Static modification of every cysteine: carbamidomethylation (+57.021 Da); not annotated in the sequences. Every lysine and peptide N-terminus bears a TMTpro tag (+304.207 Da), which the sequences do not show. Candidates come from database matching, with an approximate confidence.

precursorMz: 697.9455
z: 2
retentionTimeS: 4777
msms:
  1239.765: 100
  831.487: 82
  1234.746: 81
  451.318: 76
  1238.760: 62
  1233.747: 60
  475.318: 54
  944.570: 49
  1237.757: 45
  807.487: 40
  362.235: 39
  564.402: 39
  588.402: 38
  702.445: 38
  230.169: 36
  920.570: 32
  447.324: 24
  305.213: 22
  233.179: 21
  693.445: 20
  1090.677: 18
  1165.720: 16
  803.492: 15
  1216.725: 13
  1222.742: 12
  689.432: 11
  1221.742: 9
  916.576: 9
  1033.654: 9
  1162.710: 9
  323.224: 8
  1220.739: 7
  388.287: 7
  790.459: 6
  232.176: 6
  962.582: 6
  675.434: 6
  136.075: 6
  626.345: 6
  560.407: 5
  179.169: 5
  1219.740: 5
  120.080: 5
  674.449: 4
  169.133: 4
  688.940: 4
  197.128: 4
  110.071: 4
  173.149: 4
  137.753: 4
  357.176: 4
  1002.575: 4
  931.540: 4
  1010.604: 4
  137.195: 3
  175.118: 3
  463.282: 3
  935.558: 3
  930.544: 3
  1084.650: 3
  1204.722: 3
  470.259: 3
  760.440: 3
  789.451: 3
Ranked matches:
* GILNEIK (confidence 98%)
Modifications: only the fixed ones
Error: -1.8 ppm
Matched intensity: 51%
Neutral mass: 1393.876 Da
Stretches of unproven order: none
Peak assignments: {"y1": 451.32, "y2": 564.40, "y3": 693.45, "y4": 807.49, "y5": 920.57, "y6": 1033.65, "b1": 362.24, "b2": 475.32, "b3": 588.40, "b4": 702.45, "b5": 831.49, "b6": 944.57, "y3-H2O": 675.43, "y4-NH3": 790.46, "a2": 447.32, "a3": 560.41, "a4": 674.45, "a5": 803.49, "a6": 916.58, "p-H2O 2+": 688.94, "p-NH3 2+": 689.43, "internal LNE": 357.18, "internal ILNE": 470.26, "cleaved tag": 305.21}

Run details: Organism: Homo sapiens. Cleaved with trypsin. Mass spectrometer: Orbitrap Exploris 480. Fragmentation method: HCD.